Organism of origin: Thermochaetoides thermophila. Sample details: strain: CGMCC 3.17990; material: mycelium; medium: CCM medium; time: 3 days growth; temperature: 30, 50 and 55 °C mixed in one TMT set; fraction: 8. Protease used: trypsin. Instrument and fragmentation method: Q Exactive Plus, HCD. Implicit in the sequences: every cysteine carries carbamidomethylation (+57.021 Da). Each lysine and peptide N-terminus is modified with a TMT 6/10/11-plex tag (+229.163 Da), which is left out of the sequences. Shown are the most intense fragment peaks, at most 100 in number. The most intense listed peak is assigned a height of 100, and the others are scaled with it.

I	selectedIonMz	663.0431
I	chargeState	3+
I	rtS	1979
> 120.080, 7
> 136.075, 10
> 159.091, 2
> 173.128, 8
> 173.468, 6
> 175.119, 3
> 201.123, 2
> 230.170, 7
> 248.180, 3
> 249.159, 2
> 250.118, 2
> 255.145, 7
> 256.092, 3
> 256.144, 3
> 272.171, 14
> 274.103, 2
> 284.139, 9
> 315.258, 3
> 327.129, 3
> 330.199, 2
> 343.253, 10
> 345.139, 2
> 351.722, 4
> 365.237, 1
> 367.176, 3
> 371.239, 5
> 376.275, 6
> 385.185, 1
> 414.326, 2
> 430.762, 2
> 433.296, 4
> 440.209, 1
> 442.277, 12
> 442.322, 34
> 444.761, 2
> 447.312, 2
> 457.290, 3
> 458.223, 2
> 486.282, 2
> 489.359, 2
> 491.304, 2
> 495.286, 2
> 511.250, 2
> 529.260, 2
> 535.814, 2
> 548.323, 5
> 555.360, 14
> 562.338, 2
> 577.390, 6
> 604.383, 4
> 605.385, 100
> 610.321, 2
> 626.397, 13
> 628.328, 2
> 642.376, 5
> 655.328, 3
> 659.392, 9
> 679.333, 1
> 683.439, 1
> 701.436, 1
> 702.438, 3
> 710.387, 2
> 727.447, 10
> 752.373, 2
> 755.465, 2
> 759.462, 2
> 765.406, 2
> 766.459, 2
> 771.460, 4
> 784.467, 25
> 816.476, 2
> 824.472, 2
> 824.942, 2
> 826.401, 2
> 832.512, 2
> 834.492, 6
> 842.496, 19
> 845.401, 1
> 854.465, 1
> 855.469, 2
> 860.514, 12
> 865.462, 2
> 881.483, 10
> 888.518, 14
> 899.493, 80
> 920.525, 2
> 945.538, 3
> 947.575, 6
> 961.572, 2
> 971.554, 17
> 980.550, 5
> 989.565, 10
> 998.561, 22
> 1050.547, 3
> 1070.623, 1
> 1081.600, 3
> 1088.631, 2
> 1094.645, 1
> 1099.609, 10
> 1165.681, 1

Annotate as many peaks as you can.
y1 175.119
y2 272.171
y3 371.239
y4 442.277
y5 555.360
y6 626.397
y7 727.447
y8 784.467
y9 899.493
y10 998.561
y11 1099.609
b1 343.253
b2 442.322
b3 605.385
b4 702.438
b5 888.518
b6 989.565
b7 1088.631
y2-17 255.145
y8-18 766.459
y9-18 881.483
y10-18 980.550
y11-18 1081.600
b6-18 971.554
b7-18 1070.623
a1 315.258
a2 414.326
a3 577.390
a6 961.572
internal-TV-28 173.128
internal-TV 201.123
internal-N[Deamidated]GT-18 256.092
internal-PW-28 256.144
internal-N[Deamidated]GT 274.103
internal-PW 284.139
internal-N[Deamidated]GTA 345.139
internal-PWT-18 367.176
internal-PWT 385.185
Y immonium 136.075
W immonium 159.091
cleaved tag 230.170

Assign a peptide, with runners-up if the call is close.
LVYPWTVN[Deamidated]GTALAVPR
Confidence: 0.99
Also possible: none

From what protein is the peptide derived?
serine--tRNA ligase (CTHT_0007410, G0RYP4, Chaetomium thermophilum), residues 482 to 497.

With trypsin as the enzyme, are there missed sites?
Missed cleavages: none.